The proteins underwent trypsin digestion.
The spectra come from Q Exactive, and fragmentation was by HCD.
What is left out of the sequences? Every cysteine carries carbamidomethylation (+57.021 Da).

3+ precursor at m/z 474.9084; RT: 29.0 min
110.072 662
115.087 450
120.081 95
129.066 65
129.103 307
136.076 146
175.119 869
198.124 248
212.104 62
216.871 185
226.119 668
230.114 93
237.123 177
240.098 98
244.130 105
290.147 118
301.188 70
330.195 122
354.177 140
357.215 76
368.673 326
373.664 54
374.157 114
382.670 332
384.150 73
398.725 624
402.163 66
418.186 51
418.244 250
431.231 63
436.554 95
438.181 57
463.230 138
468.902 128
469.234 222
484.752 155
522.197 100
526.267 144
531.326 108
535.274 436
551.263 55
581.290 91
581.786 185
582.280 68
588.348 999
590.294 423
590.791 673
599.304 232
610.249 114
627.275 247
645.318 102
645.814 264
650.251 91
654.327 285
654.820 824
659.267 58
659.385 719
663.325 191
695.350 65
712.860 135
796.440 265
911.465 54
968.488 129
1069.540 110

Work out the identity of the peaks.
ion	m/z
y1	175.119
y2	290.147
y3	418.244
y4	531.326
y5	588.348
y6	659.385
y6^2	330.195
y7	796.440
y7^2	398.725
y8	911.465
y9	968.488
y9^2	484.752
y10	1069.540
y10^2	535.274
y11^2	599.304
b2	226.119
b3	354.177
b6	627.275
b7^2	382.670
b8^2	418.186
y10-H2O^2	526.267
y11-H2O^2	590.294
y11-NH3^2	590.791
y12-H2O^2	654.327
y12-NH3^2	654.820
b6-NH3	610.249
b7-H2O^2	373.664
b7-NH3^2	374.157
a2	198.124
precursor-H2O^3	468.902
precursor-NH3^3	469.234
AG internal	129.066
QT-H2O internal	212.104
QT internal	230.114
KD internal	244.130
IKD internal	357.215
QTGD internal	402.163
H immonium	110.072

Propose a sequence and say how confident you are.
PQQTGDHAGIKDR
Est. probability: 0.99
Also possible: none

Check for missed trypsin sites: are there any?
n = 1; after K11.

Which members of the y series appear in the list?
y1, y2, y3, y4, y5, y6, y7, y8, y9, y10 and y11.